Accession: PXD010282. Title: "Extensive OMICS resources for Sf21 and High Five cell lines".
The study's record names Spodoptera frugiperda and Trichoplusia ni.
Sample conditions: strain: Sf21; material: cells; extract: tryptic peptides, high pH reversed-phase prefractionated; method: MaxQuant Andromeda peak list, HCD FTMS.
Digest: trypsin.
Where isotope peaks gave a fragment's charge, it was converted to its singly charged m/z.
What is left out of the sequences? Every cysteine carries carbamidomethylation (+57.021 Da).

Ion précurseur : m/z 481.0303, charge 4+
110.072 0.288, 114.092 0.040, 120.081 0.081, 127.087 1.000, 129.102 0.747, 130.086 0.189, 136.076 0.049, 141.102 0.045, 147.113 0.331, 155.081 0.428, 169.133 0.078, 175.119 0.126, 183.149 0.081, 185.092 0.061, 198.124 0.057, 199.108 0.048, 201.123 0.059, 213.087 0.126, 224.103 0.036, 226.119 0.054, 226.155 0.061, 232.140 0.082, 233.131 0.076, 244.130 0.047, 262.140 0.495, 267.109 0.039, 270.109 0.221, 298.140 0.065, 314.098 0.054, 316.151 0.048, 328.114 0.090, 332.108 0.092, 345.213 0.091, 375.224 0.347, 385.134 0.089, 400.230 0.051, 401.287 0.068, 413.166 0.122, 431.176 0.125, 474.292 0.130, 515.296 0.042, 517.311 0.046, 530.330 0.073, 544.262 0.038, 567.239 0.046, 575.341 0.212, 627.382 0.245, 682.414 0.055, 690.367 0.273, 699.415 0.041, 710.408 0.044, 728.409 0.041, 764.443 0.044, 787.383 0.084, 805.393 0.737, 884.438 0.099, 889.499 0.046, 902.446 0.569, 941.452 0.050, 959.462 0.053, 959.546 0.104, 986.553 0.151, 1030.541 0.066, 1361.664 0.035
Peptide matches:
- PKPIKEEIPSDTIKPTK	probable
Mods: none
Monoisotopic mass: 1920.0932 Da
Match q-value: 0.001
Annotated peaks: y1-H2O at 129.10 | y1-NH3 at 130.09 | y1 at 147.11 | b2 at 226.16 | y3 at 345.21 | y8 at 889.50 | y9 at 986.55